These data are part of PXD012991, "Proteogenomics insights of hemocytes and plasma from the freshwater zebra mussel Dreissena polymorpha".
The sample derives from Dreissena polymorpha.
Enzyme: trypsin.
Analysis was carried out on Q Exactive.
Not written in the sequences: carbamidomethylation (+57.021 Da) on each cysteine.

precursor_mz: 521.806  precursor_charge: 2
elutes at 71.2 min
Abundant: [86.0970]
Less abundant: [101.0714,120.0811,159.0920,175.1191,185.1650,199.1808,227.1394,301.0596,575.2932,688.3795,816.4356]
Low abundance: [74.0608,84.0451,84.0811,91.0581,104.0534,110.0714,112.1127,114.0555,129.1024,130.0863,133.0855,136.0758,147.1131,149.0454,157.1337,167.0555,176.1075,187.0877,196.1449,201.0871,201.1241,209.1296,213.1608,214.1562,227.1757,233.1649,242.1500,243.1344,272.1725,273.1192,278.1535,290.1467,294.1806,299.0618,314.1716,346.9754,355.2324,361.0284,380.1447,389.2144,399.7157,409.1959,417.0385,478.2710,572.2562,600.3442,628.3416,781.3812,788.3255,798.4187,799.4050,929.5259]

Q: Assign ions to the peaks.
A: y1 at 175.1191 | y2 at 290.1467 | y3 at 389.2144 | y4 at 575.2932 | y5 at 688.3795 | y6 at 816.4356 | y7 at 929.5259 | b2 at 227.1757 | b3 at 355.2324 | y2-NH3 at 273.1192 | y6-H2O at 798.4187 | y6-NH3 at 799.4050 | y6-H2O++ at 399.7157 | a2 at 199.1808 | LQ-CO internal at 214.1562 | LQ internal at 242.1500 | Imm-Q-NH3 at 84.0451 | Imm-L/I at 86.0970 | Imm-Q at 101.0714 | Imm-W at 159.0920

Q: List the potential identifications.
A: LLQLWVDR
Certainty: 0.99

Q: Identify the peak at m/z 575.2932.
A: The m/z 575.2932 peak is y4, meaning the last 4 residues (WVDR), charge 1+.

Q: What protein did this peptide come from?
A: Sorting nexin (DPMN_010433, A0A9D4RZ85), residues 309 to 316.

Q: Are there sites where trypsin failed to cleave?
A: Zero.